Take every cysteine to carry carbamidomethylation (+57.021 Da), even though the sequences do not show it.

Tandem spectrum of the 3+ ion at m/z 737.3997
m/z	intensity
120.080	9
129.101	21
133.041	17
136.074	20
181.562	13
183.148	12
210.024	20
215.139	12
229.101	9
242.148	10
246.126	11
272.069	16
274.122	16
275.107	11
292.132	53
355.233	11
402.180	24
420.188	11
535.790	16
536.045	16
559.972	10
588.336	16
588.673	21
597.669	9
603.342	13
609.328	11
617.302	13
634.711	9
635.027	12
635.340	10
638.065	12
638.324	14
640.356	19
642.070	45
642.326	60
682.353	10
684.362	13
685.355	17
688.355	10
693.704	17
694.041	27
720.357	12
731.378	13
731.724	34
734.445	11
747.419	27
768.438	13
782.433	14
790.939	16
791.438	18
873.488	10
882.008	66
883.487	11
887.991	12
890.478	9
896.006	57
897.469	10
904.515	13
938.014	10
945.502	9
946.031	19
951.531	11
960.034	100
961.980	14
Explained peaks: 292.132 = y2 +CI, 420.188 = y3 +Q, 747.419 = b13^2, 790.939 = b14^2 +S, 896.006 = b16^2 +PI, 960.034 = b17^2 +Q, 274.122 = y2-H2O, 402.180 = y3-H2O, 603.342 = b11-NH3^2, 731.724 = parent-NH3^3, 133.041 = imm(C(cam)), 791.438 = b14^2+i
Candidate sequences:
1. KVRGPPVSCIKRDSPIQCI - 60%

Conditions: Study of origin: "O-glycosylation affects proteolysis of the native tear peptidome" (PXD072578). organism=Homo sapiens. Recorded for this sample: material: tear fluid; extract: endogenous peptides (10 kDa filtrate). Enzyme: none (no digestion step). Fragmentation: HCD; instrument: Orbitrap Eclipse.